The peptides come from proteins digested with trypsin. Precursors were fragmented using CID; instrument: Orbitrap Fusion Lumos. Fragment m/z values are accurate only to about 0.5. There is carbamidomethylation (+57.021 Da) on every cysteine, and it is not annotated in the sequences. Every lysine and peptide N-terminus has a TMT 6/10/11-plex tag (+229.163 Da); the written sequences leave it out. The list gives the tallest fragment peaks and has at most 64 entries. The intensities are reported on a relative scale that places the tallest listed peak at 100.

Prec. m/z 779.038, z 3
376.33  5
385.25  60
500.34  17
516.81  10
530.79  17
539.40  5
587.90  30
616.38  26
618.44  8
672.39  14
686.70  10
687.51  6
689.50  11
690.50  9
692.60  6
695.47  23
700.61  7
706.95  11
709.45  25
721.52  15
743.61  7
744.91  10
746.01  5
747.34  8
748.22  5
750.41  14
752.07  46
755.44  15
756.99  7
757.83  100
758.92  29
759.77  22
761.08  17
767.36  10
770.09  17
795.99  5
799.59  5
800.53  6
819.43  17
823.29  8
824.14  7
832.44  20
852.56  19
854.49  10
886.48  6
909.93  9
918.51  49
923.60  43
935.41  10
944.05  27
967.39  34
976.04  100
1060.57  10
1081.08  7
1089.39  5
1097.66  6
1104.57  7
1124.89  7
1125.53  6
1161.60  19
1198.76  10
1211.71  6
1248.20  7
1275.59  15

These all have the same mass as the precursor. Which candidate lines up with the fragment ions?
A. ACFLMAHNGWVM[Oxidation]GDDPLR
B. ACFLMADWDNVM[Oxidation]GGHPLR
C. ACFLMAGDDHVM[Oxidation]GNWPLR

Option A: ACFLMAHNGWVM[Oxidation]GDDPLR.

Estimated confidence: confident, 99%
Assigned peaks:
385.25	y3
500.34	y4
530.79	b7 2+
587.90	b8 2+
616.38	b9 2+
672.39	y6
706.95	y12 2+
709.45	b10 2+
721.52	b4
819.43	y7
832.44	b12 2+
852.56	b5
918.51	y8
923.60	b6
967.39	b15-H2O 2+ or b15-NH3 2+
976.04	b15 2+
1060.57	b7
1081.08	b17 2+
1104.57	y9
1161.60	y10
1275.59	y11